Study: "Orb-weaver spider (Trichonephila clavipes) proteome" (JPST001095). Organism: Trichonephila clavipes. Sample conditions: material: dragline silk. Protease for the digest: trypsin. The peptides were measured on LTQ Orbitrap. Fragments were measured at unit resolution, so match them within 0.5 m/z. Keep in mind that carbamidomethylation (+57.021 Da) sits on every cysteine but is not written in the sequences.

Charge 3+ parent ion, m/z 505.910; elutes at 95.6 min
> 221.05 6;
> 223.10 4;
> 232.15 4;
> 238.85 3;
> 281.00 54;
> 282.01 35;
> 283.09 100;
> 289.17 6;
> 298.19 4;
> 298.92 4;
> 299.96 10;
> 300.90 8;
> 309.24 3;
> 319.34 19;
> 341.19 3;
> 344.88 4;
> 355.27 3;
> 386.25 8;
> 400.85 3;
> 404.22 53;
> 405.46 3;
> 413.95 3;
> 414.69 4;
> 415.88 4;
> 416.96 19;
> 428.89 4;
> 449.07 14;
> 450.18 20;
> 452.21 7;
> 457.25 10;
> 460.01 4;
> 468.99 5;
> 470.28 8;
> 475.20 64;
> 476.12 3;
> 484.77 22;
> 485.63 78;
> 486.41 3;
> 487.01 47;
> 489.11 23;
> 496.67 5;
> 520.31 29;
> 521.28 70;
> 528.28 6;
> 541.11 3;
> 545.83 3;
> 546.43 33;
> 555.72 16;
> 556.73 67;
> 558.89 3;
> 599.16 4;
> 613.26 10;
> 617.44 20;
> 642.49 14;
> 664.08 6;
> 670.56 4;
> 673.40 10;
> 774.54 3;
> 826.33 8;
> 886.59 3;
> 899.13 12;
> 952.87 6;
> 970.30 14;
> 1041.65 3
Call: GLGGDSGAAAAAAAADGGR [high, 99%]
Mods: none
Molecular formula: C59H98N22O25
Monoisotopic mass: 1514.7073 Da
Intensity explained: 51%
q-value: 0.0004
Labelled peaks:
232.15  y2
289.17  y3
386.25  y4-H2O
404.22  y4
414.69  b11++
415.88  y10++
450.18  b12++
457.25  y5-H2O
475.20  y5
476.12  y5 13C
485.63  b13++
487.01  y12++ or b6
521.28  b14++
528.28  y6-H2O
546.43  y6
556.73  b15++
558.89  y14++
617.44  y7
673.40  y17++
970.30  b13
1041.65  b14